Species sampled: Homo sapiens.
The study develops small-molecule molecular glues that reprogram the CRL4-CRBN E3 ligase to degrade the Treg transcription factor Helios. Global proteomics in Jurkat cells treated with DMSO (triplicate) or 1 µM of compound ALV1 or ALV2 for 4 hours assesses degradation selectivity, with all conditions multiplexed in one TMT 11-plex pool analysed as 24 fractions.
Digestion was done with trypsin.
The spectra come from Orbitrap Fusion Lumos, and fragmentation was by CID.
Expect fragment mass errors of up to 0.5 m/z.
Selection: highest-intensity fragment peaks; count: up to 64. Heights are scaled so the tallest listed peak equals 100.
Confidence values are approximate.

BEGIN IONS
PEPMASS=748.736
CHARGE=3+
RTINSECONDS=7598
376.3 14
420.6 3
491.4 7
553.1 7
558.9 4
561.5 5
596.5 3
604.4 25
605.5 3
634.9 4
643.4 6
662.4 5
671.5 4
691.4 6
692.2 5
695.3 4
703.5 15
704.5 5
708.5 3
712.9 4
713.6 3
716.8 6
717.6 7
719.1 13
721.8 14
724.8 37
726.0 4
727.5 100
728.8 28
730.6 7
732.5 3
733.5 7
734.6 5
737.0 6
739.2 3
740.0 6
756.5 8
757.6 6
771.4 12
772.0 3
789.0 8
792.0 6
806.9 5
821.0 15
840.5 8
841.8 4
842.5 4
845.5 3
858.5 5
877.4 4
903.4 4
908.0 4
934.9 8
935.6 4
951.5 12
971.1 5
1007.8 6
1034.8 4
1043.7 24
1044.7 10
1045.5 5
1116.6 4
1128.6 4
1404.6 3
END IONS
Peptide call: (tmt)-GLNELM(ox)NVC(cam)QHVLDK(tmt)
Estimated probability: 99%
PTMs: a TMT 6/10/11-plex tag on the N-terminus, oxidation on M6, carbamidomethylation on C9 and a TMT 6/10/11-plex tag on K15
Formula: C90[13C]8H164N24[15N]2O29S2
Explained intensity: 28%
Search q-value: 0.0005
Taxon: Homo sapiens
Observed mass: 2243.186 Da
Labelled peaks: 376.3 is y1, 491.4 is y2, 604.4 is y3, 703.5 is y4, 840.5 is y5, 1128.6 is y7, 671.5 is y9²⁺, 643.4 is b4, 756.5 is b5, 903.4 is b6, 1116.6 is b8, 558.9 is b8²⁺, 771.4 is b11²⁺, 821.0 is b12²⁺, 877.4 is b13²⁺, 934.9 is b14²⁺, 951.5 is y6-NH3, 704.5 is y4 M+1